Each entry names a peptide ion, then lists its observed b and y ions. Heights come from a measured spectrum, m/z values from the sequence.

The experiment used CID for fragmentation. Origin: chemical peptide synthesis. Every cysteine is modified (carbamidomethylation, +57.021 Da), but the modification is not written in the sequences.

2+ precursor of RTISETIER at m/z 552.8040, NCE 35
> 930.49 | 100 (b8)
> 518.29 | 65 (y4)
> 948.50 | 52 (y8)
> 587.31 | 49 (b5)
> 175.12 | 40 (y1)
> 801.45 | 38 (b7)
> 688.36 | 26 (b6)
> 847.45 | 25 (y7)
> 734.37 | 20 (y6)
> 458.27 | 7 (b4)
> 647.34 | 6 (y5)
> 371.24 | 5 (b3)
> 304.16 | 4 (y2)
> 417.25 | 4 (y3)
> 474.75 | 4 (y8++)
> 258.16 | 2 (b2)
> 344.68 | 2 (b6++)
> 465.75 | 2 (b8++)

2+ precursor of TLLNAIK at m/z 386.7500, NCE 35
> 558.36 | 100 (y5)
> 215.14 | 30 (b2)
> 445.28 | 6 (y4)
> 147.11 | 2 (y1)
> 328.22 | 2 (b3)
> 626.39 | 2 (b6)
> 671.45 | 2 (y6)

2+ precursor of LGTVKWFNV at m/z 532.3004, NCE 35
> 473.76 | 100 (b8++)
> 832.47 | 19 (b7)
> 693.37 | 14 (y5)
> 232.13 | 9 (y2)
> 447.25 | 9 (y7++)
> 499.32 | 9 (b5)
> 946.51 | 9 (b8)
> 371.23 | 7 (b4)
> 792.44 | 7 (y6)
> 272.16 | 5 (b3)
> 379.20 | 5 (y3)
> 565.28 | 5 (y4)
> 685.40 | 5 (b6)
> 893.49 | 5 (y7)
> 343.21 | 2 (b6++)
> 475.76 | 2 (y8++)
> 950.51 | 2 (y8)

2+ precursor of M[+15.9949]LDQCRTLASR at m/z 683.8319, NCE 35
> 496.26 | 100 (y8++)
> 553.77 | 6 (y9++)
> 610.31 | 6 (y10++)
> 547.32 | 5 (y5)
> 1192.54 | 4 (b10)
> 262.15 | 2 (y2)
> 333.19 | 2 (y3)
> 446.27 | 2 (y4)
> 596.78 | 2 (b10++)
> 820.34 | 2 (b6)
> 1034.48 | 2 (b8)
> 1105.51 | 2 (b9)
> 1106.54 | 2 (y9)
> 504.21 | 1 (b4)
> 921.39 | 1 (b7)
> 1219.62 | 1 (y10)

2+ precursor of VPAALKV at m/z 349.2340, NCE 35
> 299.70 | 100 (y6++)
> 501.34 | 25 (y5)
> 598.39 | 15 (y6)
> 197.13 | 8 (b2)
> 580.38 | 5 (b6)
> 290.69 | 3 (b6++)
> 430.30 | 3 (y4)
> 452.29 | 3 (b5)
> 118.09 | 2 (y1)
> 268.17 | 2 (b3)
> 359.27 | 2 (y3)
> 246.18 | 1 (y2)
> 251.17 | 1 (y5++)
> 339.20 | 1 (b4)

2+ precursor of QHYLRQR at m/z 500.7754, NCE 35
> 826.43 | 100 (b6)
> 175.12 | 65 (y1)
> 436.75 | 61 (y6++)
> 735.43 | 61 (y5)
> 413.72 | 57 (b6++)
> 303.18 | 48 (y2)
> 368.22 | 39 (y5++)
> 459.28 | 30 (y3)
> 429.19 | 26 (b3)
> 572.36 | 22 (y4)
> 698.37 | 22 (b5)
> 266.12 | 17 (b2)
> 286.68 | 9 (y4++)
> 872.48 | 9 (y6)
> 271.64 | 4 (b4++)
> 349.69 | 4 (b5++)
> 542.27 | 4 (b4)

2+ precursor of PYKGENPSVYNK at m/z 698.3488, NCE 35
> 1007.48 | 100 (y9)
> 689.33 | 94 (b6)
> 568.27 | 92 (b10++)
> 1135.54 | 42 (b10)
> 972.48 | 35 (b9)
> 707.37 | 31 (y6)
> 821.42 | 30 (y7)
> 424.22 | 27 (y3)
> 649.82 | 27 (y11++)
> 261.16 | 19 (y2)
> 389.22 | 16 (b3)
> 575.28 | 16 (b5)
> 950.46 | 10 (y8)
> 625.30 | 9 (b11++)
> 1249.58 | 8 (b11)
> 523.29 | 6 (y4)
> 446.24 | 5 (b4)
> 873.41 | 5 (b8)
> 610.32 | 4 (y5)
> 786.38 | 3 (b7)
> 1298.64 | 3 (y11)